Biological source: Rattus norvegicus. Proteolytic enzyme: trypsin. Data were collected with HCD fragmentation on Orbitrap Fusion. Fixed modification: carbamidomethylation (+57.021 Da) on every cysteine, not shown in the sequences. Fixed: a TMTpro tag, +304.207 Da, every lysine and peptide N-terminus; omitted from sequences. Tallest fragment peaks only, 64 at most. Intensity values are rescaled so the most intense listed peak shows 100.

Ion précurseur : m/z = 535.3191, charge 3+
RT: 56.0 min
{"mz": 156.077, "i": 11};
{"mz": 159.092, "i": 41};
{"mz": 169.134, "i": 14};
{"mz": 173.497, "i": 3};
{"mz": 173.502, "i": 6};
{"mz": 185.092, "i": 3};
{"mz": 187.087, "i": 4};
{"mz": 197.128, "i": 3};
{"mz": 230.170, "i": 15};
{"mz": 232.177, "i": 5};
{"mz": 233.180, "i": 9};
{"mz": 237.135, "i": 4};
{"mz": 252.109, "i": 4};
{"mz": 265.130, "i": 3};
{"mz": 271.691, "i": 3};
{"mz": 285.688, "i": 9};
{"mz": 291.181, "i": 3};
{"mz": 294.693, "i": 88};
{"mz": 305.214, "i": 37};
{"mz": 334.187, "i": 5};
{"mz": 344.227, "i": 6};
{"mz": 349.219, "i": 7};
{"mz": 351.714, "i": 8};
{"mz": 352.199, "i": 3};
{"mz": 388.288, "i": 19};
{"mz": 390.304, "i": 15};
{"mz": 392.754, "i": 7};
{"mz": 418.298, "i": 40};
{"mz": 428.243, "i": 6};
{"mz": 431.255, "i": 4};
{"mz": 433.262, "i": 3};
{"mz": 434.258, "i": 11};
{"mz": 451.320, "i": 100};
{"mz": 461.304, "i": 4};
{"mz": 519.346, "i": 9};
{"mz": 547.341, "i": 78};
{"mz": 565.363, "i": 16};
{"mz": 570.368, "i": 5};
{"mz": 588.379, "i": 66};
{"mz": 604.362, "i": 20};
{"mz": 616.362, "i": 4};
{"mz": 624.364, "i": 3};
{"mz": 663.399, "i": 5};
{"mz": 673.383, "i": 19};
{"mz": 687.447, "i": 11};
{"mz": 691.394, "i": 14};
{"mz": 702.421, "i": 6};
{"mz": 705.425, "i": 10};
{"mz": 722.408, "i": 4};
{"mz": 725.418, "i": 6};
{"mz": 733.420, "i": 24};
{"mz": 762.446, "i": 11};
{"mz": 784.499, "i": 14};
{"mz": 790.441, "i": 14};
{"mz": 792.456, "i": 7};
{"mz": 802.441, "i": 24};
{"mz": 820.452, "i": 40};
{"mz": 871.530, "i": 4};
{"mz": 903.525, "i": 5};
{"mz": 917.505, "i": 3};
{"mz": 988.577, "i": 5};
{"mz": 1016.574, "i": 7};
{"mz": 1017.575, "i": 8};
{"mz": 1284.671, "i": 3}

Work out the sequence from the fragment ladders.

The precursor appears at m/z 535.3191 with charge 3+; its neutral mass is 1602.935 Da.

The y-ion series, read from the C-terminus, with a start of 19.018 (water plus a proton):
y1 451.320: +432.302 = K(+304.21)
y2 588.379: +137.059 = H
y3 687.447: +99.068 = V
y4 784.499: +97.052 = P
y5 871.530: +87.031 = S
Step from the final y ion to the whole peptide (MH+): 732.41 = unidentified residues

In the b series, reading runs from the N-terminus and begins at a proton (1.007):
b1 418.298: +417.291 = L/I with the terminal +304.21
b2 547.341: +129.043 = E
b3 733.420: +186.079 = W
b4 820.452: +87.032 = S
b5 917.505: +97.053 = P
b6 1016.574: +99.069 = V
Final b -> MH+ less water: 569.36 = a gap, perhaps H + K(+304.21)

Result: LEWSPVHK, 1602.938 Da (calculated). Caveat: nothing in these steps tells L from I.

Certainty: 99%
Ion assignments: 451.320 is y1, 588.379 is y2, 294.693 is y2 2+, 687.447 is y3, 344.227 is y3 2+, 784.499 is y4, 392.754 is y4 2+, 871.530 is y5, 291.181 is y5 3+, 418.298 is b1, 547.341 is b2, 733.420 is b3, 820.452 is b4, 917.505 is b5, 1016.574 is b6, 570.368 is y2-H2O, 802.441 is b4-H2O, 390.304 is a1, 519.346 is a2, 705.425 is a3, 792.456 is a4, 988.577 is a6, 169.134 is internal-PV-CO, 185.092 is internal-SP, 197.128 is internal-PV, 237.135 is internal-VH, 334.187 is internal-PVH, 159.092 is imm W, 305.214 is whole tag, 1017.575 is b6 iso1